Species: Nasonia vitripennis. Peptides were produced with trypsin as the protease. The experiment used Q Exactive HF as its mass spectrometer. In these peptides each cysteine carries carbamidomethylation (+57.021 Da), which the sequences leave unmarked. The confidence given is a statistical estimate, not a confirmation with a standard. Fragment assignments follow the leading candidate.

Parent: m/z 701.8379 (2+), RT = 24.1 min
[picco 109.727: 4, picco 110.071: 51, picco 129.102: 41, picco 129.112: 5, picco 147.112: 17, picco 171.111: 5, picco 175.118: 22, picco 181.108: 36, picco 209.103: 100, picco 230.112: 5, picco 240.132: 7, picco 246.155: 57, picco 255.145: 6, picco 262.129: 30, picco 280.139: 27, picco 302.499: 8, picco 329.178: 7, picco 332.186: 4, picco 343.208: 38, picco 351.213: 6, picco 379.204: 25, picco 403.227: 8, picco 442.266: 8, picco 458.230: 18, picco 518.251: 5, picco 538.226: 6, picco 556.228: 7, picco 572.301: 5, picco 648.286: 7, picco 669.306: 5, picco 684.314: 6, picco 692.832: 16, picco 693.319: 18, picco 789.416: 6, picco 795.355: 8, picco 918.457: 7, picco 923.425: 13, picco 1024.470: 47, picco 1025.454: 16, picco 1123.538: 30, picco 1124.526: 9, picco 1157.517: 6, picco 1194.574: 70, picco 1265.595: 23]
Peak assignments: y1 = 175.118, y2 = 246.155, y6 = 648.286, y7 = 795.355, y8 = 923.425, y9 = 1024.470, y10 = 1123.538, y11 = 1194.574, y12 = 1265.595, b2 = 209.103, b3 = 280.139, b4 = 379.204, b11 = 1157.517, b3-H2O = 262.129, b10-NH3 = 1025.454, a2 = 181.108, a4 = 351.213, p-H2O++ = 692.832, p-NH3++ = 693.319, internal-AV = 171.111, internal-TQ = 230.112, internal-VTQ = 329.178, Imm-H = 110.071, Imm-R = 129.112
Peptide candidates: {"HAAVTQFEASDAR": "almost certain"}
Modifications: none; Theoretical neutral mass: 1401.6637 Da; Error: -1.7 ppm; Bond coverage: 9 of 12; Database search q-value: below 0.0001; Residues the ladder does not order: E8-D11